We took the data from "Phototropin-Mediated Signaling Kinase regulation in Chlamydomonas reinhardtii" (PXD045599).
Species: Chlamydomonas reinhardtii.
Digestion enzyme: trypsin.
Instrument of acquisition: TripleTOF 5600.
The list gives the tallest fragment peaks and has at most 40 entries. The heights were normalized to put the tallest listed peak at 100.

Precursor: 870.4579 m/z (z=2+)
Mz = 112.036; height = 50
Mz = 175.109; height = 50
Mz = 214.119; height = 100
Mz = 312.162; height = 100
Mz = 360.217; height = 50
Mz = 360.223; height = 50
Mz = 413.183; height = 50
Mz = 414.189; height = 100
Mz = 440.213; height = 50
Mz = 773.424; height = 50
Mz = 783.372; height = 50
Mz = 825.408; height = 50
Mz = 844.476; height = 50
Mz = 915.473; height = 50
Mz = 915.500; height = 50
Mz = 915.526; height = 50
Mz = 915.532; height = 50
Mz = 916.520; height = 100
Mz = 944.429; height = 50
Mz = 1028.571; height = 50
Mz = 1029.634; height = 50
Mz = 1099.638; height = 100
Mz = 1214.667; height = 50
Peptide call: NPNSIDAIAAAEAAAAAAK
Match probability: 90%
Alternatives: none
Molecular formula: C73H122N22O27
Mass error: +9.3 ppm
Bond coverage: 5 of 18
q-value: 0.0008
From protein: Uncharacterized protein (CHLRE_17g721450v5, A0A2K3CQA5)
Measured neutral mass: 1738.901 Da
Peak labels: {"y4": 360.223, "y9": 773.424, "y11 +AA": 915.500, "y12 +I": 1028.571, "b4": 413.183, "b8": 825.408, "int. AAA": 214.119}